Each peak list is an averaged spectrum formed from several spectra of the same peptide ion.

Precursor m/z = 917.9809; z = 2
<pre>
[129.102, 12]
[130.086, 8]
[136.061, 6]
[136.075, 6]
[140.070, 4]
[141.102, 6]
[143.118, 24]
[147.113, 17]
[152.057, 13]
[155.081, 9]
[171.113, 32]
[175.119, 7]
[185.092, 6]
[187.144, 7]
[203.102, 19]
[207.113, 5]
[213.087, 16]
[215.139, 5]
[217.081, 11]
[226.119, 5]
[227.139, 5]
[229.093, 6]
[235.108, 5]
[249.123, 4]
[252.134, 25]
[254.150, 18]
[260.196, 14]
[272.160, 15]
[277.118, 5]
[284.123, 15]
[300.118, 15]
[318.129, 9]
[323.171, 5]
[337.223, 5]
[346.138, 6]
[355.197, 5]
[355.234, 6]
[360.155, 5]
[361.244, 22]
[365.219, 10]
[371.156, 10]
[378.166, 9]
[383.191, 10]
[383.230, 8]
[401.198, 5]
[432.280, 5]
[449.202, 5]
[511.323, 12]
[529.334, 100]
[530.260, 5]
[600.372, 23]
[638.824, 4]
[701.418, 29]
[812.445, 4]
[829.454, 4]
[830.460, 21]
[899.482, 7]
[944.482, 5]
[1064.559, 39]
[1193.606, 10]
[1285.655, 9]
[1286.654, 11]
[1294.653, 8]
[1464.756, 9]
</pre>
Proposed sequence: DVRVATEFSETAPATLK (confidence 0.99)
Modified residues: none; Molecular formula: C80H131N21O28; Share of listed intensity explained: 69%; Cleavages seen: 12 of 16; Protein: Phosphoglycerate kinase (pgk, P0A799); Taxon: Escherichia coli
Ions assigned: y_1-H2O (129.102), y_1-NH3 (130.086), int(VA-CO) (143.118), y_1 (147.113), int(VA) (171.113), int(TL-CO) (187.144), int(FS-CO) (207.113), int(TL) (215.139), int(SE) (217.081), int(FS) (235.108), int(EF-CO) (249.123), int(VAT-H2O) (254.150), y_2 (260.196), int(VAT) (272.160), int(EF) (277.118), int(SET-H2O) (300.118), int(SET) (318.129), int(TEF-H2O) (360.155), y_3 (361.244), int(TEF) (378.166), int(PATL) (383.230), int(VATE) (401.198), y_4 (432.280), int(ATEF) (449.202), y_5-H2O (511.323), y_5 (529.334), y_6 (600.372), y_12-H2O++ (638.824), y_7 (701.418), y_8-H2O (812.445), y_8 (830.460), y_9-H2O (899.482), y_10 (1064.559), y_11 (1193.606), y_12 (1294.653), y_14 (1464.756)

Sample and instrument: The sample is from Escherichia coli. Fragmentation = HCD.